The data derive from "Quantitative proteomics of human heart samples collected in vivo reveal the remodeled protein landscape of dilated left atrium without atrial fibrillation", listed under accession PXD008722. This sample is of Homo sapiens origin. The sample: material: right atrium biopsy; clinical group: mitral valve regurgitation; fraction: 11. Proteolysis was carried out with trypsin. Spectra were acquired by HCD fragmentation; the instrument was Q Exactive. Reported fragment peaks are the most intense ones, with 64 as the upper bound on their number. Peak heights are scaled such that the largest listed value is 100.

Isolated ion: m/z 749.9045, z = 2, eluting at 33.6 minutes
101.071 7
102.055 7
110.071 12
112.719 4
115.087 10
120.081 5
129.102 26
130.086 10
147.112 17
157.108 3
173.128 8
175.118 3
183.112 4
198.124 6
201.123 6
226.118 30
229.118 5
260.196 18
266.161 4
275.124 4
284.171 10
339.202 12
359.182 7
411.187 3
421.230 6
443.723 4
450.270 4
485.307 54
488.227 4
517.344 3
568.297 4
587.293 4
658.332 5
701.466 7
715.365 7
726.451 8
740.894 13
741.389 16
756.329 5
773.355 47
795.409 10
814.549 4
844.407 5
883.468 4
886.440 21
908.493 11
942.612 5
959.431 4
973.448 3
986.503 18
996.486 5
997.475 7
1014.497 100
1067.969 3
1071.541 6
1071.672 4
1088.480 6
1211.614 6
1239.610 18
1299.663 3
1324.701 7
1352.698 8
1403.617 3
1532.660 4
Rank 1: RW(+15.99)EVADLQPQLK [75%]
Precursor neutral mass: 1497.794 Da
Peak identities: 147.112 -> y1 +K, 260.196 -> y2 +L, 485.307 -> y4 +PQ, 726.451 -> y6 +LQ, 359.182 -> b2 +RW(+15.99), 488.227 -> b3 +E, 587.293 -> b4 +V, 658.332 -> b5 +A, 773.355 -> b6 +D, 886.440 -> b7 +L, 443.723 -> b7(2+), 1014.497 -> b8 +Q, 1239.610 -> b10 +PQ, 1352.698 -> b11 +L, 129.102 -> y1-18, 130.086 -> y1-17, 756.329 -> b6-17, 996.486 -> b8-18, 997.475 -> b8-17, 986.503 -> a8, 1211.614 -> a10, 1324.701 -> a11, 740.894 -> parent-18(2+), 741.389 -> parent-17(2+), 198.124 -> int. QP-28, 201.123 -> int. EV-28, 226.118 -> int. QP, 229.118 -> int. EV, 339.202 -> int. LQP, 101.071 -> Imm-Q, 102.055 -> Imm-E